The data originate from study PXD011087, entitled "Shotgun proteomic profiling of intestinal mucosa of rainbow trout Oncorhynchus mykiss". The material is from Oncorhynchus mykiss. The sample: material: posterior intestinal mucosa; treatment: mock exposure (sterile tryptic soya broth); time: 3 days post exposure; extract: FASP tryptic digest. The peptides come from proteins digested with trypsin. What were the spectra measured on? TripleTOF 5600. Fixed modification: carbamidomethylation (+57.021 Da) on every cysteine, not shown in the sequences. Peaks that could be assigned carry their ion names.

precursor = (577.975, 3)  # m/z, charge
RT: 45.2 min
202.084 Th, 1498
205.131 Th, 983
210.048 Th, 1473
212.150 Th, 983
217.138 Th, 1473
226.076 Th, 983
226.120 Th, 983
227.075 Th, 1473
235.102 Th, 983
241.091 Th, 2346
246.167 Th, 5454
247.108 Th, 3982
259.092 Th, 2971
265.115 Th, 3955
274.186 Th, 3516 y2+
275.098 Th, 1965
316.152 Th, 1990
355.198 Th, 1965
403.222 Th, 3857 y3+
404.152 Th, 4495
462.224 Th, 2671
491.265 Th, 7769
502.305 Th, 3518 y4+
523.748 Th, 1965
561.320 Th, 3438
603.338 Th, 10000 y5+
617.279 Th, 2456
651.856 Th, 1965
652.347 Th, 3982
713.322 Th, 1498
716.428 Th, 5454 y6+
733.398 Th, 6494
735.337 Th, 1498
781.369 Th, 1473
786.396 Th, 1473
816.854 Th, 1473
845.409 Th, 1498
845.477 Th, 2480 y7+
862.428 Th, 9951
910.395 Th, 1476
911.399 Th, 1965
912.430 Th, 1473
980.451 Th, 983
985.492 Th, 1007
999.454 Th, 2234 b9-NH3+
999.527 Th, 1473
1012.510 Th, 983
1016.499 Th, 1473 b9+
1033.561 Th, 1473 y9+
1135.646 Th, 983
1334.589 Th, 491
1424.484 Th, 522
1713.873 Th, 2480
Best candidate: QALEKETSELTVEVR, probability 0.99
Matched intensity: 25%; Backbone bonds with an ion: 7 of 14; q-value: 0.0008; Measured neutral mass: 1730.903 Da; Residues the ladder does not order: Q1-E6, T7-S8, V14-R15